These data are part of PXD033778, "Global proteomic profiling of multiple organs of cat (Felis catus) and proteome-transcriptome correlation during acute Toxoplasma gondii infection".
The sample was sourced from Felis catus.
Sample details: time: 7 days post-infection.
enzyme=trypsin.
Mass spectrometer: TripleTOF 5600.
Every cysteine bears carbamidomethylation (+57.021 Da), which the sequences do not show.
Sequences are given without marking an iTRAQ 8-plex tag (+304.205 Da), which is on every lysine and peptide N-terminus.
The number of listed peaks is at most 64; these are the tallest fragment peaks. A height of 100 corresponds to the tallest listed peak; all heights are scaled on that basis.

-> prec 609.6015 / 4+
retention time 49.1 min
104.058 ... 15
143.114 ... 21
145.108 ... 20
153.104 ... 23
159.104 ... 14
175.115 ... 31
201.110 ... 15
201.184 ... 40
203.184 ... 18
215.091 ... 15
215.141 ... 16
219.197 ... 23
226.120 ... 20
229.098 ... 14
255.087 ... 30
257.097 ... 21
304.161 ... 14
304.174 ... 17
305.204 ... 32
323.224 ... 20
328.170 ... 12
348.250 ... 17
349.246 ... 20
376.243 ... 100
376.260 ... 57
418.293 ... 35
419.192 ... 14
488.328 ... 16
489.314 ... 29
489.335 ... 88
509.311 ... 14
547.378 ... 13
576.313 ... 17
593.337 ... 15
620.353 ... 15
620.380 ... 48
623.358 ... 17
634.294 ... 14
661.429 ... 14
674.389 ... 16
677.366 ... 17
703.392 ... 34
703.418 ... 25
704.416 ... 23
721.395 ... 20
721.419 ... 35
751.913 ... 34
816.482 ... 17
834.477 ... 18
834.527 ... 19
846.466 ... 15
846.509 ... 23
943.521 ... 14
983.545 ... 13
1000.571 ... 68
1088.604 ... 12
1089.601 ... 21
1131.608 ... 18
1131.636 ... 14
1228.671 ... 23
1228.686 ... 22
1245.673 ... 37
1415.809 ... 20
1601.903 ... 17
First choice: AIMTLVSGIPMGPPRPPLQR
Chance of being right: 90%
Modifications: only the fixed ones
Monoisotopic mass: 2434.3859 Da
Precursor mass error: -3.7 ppm
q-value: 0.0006
Organism: Felis catus
Order taken from the database: G8-I9, P10-M11, G12-R20
Marked peaks:
- a1, 348.25
- b1, 376.24
- b2, 489.34
- y9^2, 509.31
- y5-NH3, 593.34
- b3, 620.38
- y11^2, 623.36
- b4-H2O, 703.42
- b4-H2O iso1, 704.42
- b4, 721.42
- y14^2, 751.91
- b5-H2O, 816.48
- y7-NH3, 846.51
- y9-NH3, 1000.57
- y10-NH3, 1131.61
- y11-NH3, 1228.67
- y11, 1245.67
- y13, 1415.81
- y15, 1601.90